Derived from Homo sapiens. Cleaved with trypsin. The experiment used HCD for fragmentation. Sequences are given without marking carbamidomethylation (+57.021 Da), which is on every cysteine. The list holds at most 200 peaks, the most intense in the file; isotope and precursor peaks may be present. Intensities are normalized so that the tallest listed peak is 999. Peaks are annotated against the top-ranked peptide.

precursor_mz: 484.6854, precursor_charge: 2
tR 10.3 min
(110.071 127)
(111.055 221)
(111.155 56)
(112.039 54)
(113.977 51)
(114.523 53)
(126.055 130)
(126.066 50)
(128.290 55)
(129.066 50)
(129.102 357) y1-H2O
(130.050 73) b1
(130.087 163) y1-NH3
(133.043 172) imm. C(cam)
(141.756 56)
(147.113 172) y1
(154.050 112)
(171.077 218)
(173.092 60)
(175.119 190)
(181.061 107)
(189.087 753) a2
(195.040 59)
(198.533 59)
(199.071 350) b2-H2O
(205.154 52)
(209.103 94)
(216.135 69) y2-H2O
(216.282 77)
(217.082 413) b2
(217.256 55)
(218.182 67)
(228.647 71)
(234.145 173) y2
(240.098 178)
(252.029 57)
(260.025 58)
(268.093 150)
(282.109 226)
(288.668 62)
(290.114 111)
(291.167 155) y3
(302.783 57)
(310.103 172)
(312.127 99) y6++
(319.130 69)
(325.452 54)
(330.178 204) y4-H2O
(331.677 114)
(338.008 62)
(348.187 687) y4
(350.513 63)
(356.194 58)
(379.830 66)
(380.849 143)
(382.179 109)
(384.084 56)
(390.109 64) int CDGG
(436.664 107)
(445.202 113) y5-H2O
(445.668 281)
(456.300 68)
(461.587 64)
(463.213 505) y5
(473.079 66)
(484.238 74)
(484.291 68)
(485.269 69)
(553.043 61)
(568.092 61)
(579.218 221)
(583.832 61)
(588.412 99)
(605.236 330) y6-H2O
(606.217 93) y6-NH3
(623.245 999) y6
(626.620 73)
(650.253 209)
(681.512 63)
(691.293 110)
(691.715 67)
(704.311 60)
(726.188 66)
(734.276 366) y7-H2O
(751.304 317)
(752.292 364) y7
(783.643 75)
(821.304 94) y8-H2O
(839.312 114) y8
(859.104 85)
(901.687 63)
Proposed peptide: [+42.0106]-SSECDGGSK 99%
Modified residues: acetylation on the N-terminus; Formula: C35H57N11O19S; Mass error: +1.0 ppm; Explained intensity: 52%; Bond coverage: 8 of 8; Protein match: Sorbin and SH3 domain-containing protein 1 (SORBS1, Q9BX66); Species: Homo sapiens; Measured neutral mass: 967.356 Da